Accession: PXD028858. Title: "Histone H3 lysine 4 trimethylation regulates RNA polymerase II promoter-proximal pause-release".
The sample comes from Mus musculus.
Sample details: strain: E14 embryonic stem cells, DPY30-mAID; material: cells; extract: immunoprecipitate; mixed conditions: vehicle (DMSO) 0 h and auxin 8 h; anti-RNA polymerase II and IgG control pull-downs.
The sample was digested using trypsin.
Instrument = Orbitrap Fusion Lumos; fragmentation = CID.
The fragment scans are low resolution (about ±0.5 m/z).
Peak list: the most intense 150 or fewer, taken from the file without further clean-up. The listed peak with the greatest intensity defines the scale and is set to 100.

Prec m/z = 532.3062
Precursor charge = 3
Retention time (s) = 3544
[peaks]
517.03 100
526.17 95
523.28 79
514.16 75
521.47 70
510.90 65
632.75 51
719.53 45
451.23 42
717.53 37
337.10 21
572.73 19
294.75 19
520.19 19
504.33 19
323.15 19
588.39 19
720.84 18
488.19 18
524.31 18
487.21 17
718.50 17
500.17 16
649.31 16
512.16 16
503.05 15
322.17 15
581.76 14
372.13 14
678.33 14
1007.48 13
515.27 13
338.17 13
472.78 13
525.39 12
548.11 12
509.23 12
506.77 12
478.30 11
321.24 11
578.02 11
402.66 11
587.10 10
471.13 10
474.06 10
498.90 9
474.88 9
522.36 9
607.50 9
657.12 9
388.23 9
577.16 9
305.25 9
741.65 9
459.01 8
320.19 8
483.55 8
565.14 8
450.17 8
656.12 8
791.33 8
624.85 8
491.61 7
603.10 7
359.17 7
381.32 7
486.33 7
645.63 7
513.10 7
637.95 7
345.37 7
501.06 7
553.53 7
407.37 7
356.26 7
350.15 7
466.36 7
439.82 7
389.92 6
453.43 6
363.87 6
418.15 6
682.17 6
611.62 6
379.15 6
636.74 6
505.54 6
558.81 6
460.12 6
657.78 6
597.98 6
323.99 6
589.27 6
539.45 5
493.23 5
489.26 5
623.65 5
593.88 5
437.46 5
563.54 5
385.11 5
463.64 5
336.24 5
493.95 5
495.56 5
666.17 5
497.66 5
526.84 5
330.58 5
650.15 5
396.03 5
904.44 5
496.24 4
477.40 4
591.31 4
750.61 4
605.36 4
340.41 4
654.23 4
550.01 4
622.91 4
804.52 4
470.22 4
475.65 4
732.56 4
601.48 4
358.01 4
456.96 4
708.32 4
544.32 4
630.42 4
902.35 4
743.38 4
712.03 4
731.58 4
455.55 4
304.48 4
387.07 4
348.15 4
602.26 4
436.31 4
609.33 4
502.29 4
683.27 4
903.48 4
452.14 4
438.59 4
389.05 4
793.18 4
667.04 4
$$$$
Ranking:
1) [TMTpro]-NTSAISEHK[TMTpro] | 99%
Modifications: a TMTpro tag on the N-terminus and a TMTpro tag on K9; Error: -0.2 ppm; Backbone bonds with an ion: 7 of 8; From protein: Putative RNA polymerase II subunit B1 CTD phosphatase Rpap2 (Rpap2, Q8VC34); Location: 310-318; Taxon: Mus musculus; Observed mass: 1593.897 Da
Assignments: 451.23 [y1], 588.39 [y2], 717.53 [y3], 804.52 [y4], 402.66 [y4²⁺], 520.19 [b2], 607.50 [b3], 678.33 [b4], 1007.48 [b7], 504.33 [b7²⁺], 572.73 [b8²⁺], 452.14 [y1+i], 718.50 [y3+i]